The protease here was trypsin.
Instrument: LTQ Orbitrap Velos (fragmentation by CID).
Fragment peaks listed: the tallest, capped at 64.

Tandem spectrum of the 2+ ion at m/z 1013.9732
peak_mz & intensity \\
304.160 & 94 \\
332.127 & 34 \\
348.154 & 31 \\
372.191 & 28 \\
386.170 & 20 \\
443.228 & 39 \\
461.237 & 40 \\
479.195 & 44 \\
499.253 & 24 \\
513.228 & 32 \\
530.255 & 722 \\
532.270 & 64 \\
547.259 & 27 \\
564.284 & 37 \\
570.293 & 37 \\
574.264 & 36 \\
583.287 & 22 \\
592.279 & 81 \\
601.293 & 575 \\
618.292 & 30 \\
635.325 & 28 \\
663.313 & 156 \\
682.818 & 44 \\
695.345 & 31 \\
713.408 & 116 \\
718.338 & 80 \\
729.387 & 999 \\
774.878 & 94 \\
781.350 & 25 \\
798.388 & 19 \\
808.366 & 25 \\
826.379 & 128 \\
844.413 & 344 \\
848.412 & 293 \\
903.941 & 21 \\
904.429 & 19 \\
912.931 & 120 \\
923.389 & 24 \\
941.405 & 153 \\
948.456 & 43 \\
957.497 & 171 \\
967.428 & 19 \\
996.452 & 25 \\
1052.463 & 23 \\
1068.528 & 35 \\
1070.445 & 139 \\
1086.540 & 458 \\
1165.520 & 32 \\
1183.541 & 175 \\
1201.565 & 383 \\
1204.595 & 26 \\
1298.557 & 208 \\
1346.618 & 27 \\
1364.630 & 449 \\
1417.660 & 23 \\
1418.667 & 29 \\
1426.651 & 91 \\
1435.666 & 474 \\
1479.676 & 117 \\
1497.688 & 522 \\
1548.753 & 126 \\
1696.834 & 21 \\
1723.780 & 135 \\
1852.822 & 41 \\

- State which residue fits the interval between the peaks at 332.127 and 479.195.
  Delta = 147.068; match: phenylalanine (F) (residue mass 147.068).

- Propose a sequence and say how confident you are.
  {"MAEFLAYDQ(+0.98)IDKAPEER": "99%"}

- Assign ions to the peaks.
  y2 304.160
y4 530.255
y5 601.293
y6 729.387
y7 844.413
y8 957.497
y9 1086.540
y10 1201.565
y11 1364.630
y11(2+) 682.818
y12 1435.666
y12(2+) 718.338
y13 1548.753
y13(2+) 774.878
y14(2+) 848.412
y15(2+) 912.931
y16(2+) 948.456
b3 332.127
b4 479.195
b5 592.279
b6 663.313
b7 826.379
b8 941.405
b9 1070.445
b10 1183.541
b11 1298.557
b12 1426.651
b13 1497.688
b15 1723.780
b16 1852.822
y4-NH3 513.228
y5-H2O 583.287
y9-H2O 1068.528
y11-H2O 1346.618
y12-H2O 1417.660
b5-H2O 574.264
b7-H2O 808.366
b8-H2O 923.389
b10-H2O 1165.520
b13-H2O 1479.676
a5 564.284
a7 798.388
internal AEF 348.154
internal AEFL 461.237
y12-H2O iso1 1418.667